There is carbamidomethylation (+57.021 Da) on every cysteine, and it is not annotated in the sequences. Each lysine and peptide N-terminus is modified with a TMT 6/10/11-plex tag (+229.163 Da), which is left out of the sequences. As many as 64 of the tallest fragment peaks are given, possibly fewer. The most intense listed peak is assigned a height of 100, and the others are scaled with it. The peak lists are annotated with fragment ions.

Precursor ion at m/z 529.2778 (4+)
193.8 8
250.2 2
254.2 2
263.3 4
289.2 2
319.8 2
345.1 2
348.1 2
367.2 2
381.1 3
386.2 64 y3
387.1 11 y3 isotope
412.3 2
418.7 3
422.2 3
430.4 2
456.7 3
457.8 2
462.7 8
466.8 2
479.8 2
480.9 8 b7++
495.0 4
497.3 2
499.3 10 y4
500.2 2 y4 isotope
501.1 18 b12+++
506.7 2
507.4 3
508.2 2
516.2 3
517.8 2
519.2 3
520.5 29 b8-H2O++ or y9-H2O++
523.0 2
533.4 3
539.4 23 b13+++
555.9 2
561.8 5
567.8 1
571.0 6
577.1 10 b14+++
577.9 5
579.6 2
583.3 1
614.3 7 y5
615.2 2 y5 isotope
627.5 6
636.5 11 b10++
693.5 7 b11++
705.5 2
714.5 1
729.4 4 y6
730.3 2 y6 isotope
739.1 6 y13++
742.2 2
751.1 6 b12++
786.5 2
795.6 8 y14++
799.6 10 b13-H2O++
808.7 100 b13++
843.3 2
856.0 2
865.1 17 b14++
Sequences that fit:
* HSALGQHPTINDDLPNR (confidence 0.99)
Molecular formula: C87[13C]4H145N28[15N]O29; Precursor error: -2.2 ppm; Bond coverage: 8 of 16; Source protein: Flavin-containing monooxygenase 5 (Fmo5, Q8K4C0); Residues whose order the peaks leave open: H1-A3, G5-H7, P8-I10, P15-R17

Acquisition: Sample: Rattus norvegicus. Sample details: strain: Han Wistar (RjHan:WI); time: 12 weeks on diet; diet: CDAA and CSAA animals mixed in one TMT plex. Enzyme used for proteolysis: trypsin. Acquired on Orbitrap Fusion Lumos with CID. Fragment m/z values are accurate only to about 0.5.